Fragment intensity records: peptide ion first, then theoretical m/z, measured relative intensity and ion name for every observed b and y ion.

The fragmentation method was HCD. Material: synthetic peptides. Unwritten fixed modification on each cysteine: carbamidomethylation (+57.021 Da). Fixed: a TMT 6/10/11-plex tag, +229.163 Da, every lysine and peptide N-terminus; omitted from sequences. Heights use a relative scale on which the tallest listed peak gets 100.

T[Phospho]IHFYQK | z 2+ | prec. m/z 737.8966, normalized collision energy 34
1064.609 (36) [y6]; 951.525 (74) [y5]; 814.466 (88) [y4]; 808.396 (5) [b4]; 667.398 (100) [y3]
661.327 (9) [b3]; 532.808 (3) [y6 2+]; 524.268 (6) [b2]; 504.334 (45) [y2]; 476.266 (25) [y5 2+]
411.184 (50) [b1]; 376.276 (58) [y1]

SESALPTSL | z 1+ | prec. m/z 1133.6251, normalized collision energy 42
717.398 (3) [b5]; 604.314 (44) [b4]; 533.277 (100) [b3]; 446.245 (54) [b2]; 417.234 (3) [y4]
320.182 (1) [y3]; 317.202 (23) [b1]; 219.134 (4) [y2]; 132.102 (1) [y1]

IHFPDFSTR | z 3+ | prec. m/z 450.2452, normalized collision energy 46
722.347 (9) [y6]; 625.294 (17) [y5]; 510.267 (36) [y4]; 480.313 (36) [b2]; 363.199 (8) [y3]
343.254 (100) [b1]; 276.167 (5) [y2]; 240.660 (4) [b2 2+]; 175.119 (24) [y1]